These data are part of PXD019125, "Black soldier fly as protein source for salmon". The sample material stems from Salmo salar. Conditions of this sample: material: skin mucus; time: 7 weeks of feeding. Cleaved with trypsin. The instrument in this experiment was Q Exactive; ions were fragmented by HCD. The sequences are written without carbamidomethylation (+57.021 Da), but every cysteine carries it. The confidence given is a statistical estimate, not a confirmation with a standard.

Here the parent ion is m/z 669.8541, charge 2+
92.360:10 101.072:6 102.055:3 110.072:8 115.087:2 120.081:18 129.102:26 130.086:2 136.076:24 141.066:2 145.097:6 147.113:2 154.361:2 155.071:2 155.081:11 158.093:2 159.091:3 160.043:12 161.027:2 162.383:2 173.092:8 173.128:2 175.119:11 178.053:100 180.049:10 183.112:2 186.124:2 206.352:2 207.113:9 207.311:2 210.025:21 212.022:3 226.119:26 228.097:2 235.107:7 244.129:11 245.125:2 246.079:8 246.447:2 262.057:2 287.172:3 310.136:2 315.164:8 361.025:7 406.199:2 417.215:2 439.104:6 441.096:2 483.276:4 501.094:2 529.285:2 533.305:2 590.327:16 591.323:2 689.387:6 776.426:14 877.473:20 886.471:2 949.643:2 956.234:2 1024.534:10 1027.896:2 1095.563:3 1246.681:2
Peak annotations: 120.081: imm F, 145.097: a2, 155.081: b2-H2O, 158.093: y1-NH3, 173.092: b2, 175.119: y1, 226.119: b3-H2O, 244.129: b3, 245.125: y2-NH3, 287.172: a4, 315.164: b4, 533.305: y5, 590.327: y6, 689.387: y7, 776.426: y8, 877.473: y9, 1024.534: y10, 1095.563: y11
Call: ATAAFTSVGSAISR (prob. 99%)
Backbone bonds with an ion: 9 of 13 | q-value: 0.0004 | Order taken from the database: A1-T2, S10-S13